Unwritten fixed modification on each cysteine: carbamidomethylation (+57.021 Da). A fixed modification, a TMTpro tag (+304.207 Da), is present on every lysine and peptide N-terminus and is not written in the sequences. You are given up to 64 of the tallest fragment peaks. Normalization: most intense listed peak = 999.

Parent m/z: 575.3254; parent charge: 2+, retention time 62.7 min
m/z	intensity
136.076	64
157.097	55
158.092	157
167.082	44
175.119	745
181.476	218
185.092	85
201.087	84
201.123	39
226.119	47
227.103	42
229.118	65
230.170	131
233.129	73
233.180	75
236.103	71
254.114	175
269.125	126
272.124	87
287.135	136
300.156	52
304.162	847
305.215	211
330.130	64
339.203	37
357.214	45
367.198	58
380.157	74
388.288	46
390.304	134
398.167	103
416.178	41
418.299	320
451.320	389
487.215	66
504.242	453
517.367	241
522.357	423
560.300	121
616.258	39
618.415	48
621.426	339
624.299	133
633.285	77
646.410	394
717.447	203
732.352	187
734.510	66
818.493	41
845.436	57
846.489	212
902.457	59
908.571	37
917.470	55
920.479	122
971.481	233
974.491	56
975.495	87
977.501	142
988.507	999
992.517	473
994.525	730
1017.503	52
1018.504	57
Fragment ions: y1 +R at 175.119, y2 +E at 304.162, y4 +AE at 504.242, y5 +E at 633.285, y6 +V at 732.352, b1 +L at 418.299, b2 +V at 517.367, b3 +E at 646.410, b4 +A at 717.447, b5 +E at 846.489, y1-NH3 at 158.092, y2-NH3 at 287.135, y3-NH3 at 416.178, y4-NH3 at 487.215, y5-NH3 at 616.258, a1 at 390.304, a3 at 618.415, a5 at 818.493, int. VEA at 300.156, int. EAE at 330.130, tag ion at 305.215
Candidate: LVEAEER (confidence 0.99)
Molecular formula: C43[13C]7H85N11[15N]2O17; Calculated monoisotopic mass: 1148.6362 Da; Explained intensity: 42%; Cleavages seen: 6 of 6; Stretches of unproven order: none

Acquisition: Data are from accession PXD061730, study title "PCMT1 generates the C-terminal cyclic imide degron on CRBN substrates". Species listed for the study: Homo sapiens and Mus musculus. Digestion of the proteins employed trypsin. Instrument = Orbitrap Eclipse; fragmentation = HCD.